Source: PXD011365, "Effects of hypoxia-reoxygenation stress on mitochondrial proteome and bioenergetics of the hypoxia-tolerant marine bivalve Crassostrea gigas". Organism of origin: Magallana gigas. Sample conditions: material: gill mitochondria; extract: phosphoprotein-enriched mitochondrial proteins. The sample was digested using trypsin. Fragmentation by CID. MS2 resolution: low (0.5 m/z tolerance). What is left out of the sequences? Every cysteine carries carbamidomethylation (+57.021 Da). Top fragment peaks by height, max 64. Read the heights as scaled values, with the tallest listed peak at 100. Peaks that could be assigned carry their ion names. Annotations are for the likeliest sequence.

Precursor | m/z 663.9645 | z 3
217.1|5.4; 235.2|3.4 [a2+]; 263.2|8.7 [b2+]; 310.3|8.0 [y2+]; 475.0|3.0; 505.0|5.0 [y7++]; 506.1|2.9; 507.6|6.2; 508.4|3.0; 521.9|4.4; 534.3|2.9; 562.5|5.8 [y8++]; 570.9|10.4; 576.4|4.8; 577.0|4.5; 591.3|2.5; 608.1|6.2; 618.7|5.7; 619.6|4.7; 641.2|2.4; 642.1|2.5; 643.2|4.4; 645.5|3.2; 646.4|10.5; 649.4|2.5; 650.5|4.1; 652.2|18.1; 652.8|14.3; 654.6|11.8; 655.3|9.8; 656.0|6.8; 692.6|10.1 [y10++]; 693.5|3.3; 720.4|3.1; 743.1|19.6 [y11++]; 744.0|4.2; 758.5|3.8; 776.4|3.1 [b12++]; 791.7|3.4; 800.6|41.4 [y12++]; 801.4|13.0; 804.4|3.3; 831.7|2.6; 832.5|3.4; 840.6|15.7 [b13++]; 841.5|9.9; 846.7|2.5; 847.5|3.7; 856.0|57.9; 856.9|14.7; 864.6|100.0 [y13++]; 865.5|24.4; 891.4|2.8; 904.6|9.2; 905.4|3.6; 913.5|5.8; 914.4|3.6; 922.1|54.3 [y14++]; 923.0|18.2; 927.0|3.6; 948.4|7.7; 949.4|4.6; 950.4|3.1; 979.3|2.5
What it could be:
#1 FDQDTFIDYDKYEYK - 0.99
Mods: none
Molecular formula: C93H124N18O31
Theoretical neutral mass: 1988.8680 Da
Backbone bonds with an ion: 9 of 14
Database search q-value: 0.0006
Order taken from the database: F6-I7, Y9-Y12, Y14-K15